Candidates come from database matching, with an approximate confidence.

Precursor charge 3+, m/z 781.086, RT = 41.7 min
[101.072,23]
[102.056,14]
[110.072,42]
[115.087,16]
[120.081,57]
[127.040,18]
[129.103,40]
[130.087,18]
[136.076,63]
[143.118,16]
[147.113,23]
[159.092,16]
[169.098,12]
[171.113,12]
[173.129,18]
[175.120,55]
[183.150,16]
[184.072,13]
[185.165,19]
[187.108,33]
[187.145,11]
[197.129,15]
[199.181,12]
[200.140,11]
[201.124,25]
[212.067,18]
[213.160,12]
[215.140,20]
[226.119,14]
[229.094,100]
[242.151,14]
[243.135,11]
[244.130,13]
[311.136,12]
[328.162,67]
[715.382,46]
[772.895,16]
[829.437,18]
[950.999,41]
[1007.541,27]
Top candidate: NNVIGK(cm)LDSPAQELTFGRPAR, toss-up
Peak assignments:
y1 175.120
y13++ 715.382
y14++ 772.895
y15++ 829.437
y17++ 950.999
y18++ 1007.541
b2 229.094
b3 328.162
b2-NH3 212.067
b3-NH3 311.136
IG-CO internal 143.118
PA internal 169.098
IG internal 171.113
VI-CO internal 185.165
LT-CO internal 187.145
LT-H2O internal 197.129
VI internal 213.160
LT internal 215.140
EL internal 243.135
GK(cm) internal 244.130
immonium Q 101.072
immonium E 102.056
immonium F 120.081

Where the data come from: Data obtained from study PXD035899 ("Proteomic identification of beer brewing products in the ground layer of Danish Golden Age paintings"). Palaeoproteomic analysis of the ground layer of canvas paintings from the Danish Golden Age, to identify the protein-based materials used. Samples from ten paintings were digested and measured by LC-MS/MS alongside laboratory blanks, and the data were also processed with a metabolomics workflow. Recorded for this sample: material: painting ground layer (canvas). The proteins had been digested by trypsin. Fragmentation by HCD; spectra measured on Q Exactive HF.